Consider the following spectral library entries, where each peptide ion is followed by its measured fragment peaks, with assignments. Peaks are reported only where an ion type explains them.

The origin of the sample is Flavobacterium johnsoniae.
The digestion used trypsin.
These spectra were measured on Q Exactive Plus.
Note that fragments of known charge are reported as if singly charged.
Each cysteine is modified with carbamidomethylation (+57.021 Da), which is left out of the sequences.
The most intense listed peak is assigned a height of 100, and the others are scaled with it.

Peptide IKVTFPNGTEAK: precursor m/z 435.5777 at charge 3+
[101.1082,3] Imm-K|[102.0557,4] Imm-E|[120.0812,100] Imm-F|[129.1026,86] y1-H2O|
[130.0865,17] y1-NH3|[147.1128,27] y1|[159.0767,2] int. GT|[200.1404,5] y2-H2O|
[201.1240,10] y2-NH3|[212.1037,10] int. PN|[212.6494,2] b4-H2O++|[218.1503,40] y2|
[221.1288,8] int. TF-CO|[242.1864,9] b2|[249.1237,4] int. TF|[329.1808,16] y3-H2O|
[341.2552,7] b3|[347.1929,2] y3|[348.1941,3] int. VTF|[432.2189,3] y8++|
[442.3070,5] b4|[448.2403,3] y4|[476.2877,9] int. KVTF|[487.2548,3] y5-H2O|
[505.2622,40] y5|[561.3741,3] a5|[571.3599,7] b5-H2O|[587.8062,3] y11-NH3++|
[589.3706,23] b5|[596.3177,3] y11++|[601.2955,5] y6-H2O|[602.2734,19] y6-NH3|
[619.3046,51] y6|[698.3500,3] y7-H2O|[699.3325,36] y7-NH3|[716.3582,97] y7
Probability: 99%

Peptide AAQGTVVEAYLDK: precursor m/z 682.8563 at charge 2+
[101.0714,75] Imm-Q|[115.0870,29] a2|[129.1024,32] y1-H2O|[130.0861,13] y1-NH3|
[136.0755,59] Imm-Y|[143.0812,37] b2|[147.1125,27] y1|[262.1407,25] y2|
[271.1393,14] b3|[300.1545,77] int. VEA|[375.2239,16] y3|[411.1987,12] b5-H2O|
[463.2185,8] int. VEAY|[510.2687,10] b6-H2O|[538.2863,26] y4|[609.3257,30] y5|
[738.3644,62] y6|[837.4321,79] y7|[936.5027,50] y8|[1037.5492,27] y9|
[1076.5513,12] y10-H2O|[1094.5713,100] y10|[1204.6187,66] y11-H2O
Probability: 99%